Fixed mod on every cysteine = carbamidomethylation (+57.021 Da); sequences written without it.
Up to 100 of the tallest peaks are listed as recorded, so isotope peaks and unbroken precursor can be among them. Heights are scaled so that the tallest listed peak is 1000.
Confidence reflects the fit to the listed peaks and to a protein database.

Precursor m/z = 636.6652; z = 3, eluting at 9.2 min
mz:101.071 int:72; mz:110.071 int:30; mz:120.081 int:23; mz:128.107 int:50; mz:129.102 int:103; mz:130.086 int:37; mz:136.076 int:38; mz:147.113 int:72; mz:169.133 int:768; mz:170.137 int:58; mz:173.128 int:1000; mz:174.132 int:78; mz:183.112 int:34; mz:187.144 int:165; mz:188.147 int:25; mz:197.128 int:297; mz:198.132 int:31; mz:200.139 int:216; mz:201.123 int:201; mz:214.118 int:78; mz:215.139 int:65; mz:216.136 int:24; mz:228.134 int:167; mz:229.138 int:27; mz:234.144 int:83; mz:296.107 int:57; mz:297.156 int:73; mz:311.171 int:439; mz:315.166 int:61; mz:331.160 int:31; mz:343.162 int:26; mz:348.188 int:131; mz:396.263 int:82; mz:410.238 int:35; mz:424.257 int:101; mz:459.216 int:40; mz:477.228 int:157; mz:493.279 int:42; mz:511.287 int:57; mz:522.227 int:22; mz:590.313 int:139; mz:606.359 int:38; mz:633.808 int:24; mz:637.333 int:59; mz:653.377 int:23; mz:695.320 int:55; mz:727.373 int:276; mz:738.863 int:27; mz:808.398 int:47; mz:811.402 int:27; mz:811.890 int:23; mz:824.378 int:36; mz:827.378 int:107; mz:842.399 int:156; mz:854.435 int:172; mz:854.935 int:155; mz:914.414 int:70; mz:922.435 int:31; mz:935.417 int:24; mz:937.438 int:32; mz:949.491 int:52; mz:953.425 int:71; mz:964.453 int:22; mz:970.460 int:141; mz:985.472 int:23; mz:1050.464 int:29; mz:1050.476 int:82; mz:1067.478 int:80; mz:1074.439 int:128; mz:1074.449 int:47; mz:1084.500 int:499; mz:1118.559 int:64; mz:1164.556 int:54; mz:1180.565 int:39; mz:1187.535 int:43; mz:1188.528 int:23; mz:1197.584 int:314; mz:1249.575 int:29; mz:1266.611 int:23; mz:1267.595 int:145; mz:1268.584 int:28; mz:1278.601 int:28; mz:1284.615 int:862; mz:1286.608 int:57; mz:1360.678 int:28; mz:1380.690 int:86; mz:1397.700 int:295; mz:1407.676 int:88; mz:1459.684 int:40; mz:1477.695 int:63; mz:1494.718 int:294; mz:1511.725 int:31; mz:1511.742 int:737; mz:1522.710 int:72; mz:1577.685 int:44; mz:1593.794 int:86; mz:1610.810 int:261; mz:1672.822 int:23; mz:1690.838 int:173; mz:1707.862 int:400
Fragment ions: 147.113 y1 +K; 234.144 y2 +S; 348.188 y3 +N; 477.228 y4 +E; 590.313 y5 +L; 727.373 y6 +H; 842.399 y7 +D; 970.460 y8 +Q; 1084.500 y9 +N; 1197.584 y10 +L; 1284.615 y11 +S; 1397.700 y12 +L; 1511.742 y13 +N; 1610.810 y14 +V; 1707.862 y15 +P; 854.435 y15^2+; 201.123 b2 +TV; 511.287 b5 +PVN; 129.102 y1-H2O; 130.086 y1-NH3; 216.136 y2-H2O; 331.160 y3-NH3; 459.216 y4-H2O; 953.425 y8-NH3; 1067.478 y9-NH3; 1180.565 y10-NH3; 1266.611 y11-H2O; 1267.595 y11-NH3; 633.808 y11-H2O^2+; 1494.718 y13-NH3; 1593.794 y14-NH3; 1690.838 y15-NH3; 183.112 b2-H2O; 493.279 b5-H2O; 606.359 b6-H2O; 173.128 a2; 169.133 int(VP-CO); 197.128 int(VP); 200.139 int(NL-CO); 214.118 int(VN); 228.134 int(NL); 297.156 int(NLS-H2O); 311.171 int(PVN); 315.166 int(NLS); 410.238 int(VPVN); 424.257 int(PVNL); 101.071 imm Q; 110.071 imm H; 170.137 int(VP-CO) M+1; 174.132 a2 M+1; 198.132 int(VP) M+1; 229.138 int(NL) M+1; 854.935 y15^2+ M+1
Top hit: TVPVNLSLNQDHLENSK (0.99)
Modified residues: none
Formula: C81H134N24O29
Bonds covered: 15 of 16
Measured neutral mass: 1906.974 Da
Residues whose order the peaks leave open: T1-V2

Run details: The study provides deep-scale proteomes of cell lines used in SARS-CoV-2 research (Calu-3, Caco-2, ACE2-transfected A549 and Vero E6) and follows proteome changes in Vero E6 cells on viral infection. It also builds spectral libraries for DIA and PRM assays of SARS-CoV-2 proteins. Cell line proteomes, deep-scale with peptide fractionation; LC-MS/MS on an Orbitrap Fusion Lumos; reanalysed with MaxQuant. The protease used was trypsin. Run on Orbitrap Fusion Lumos.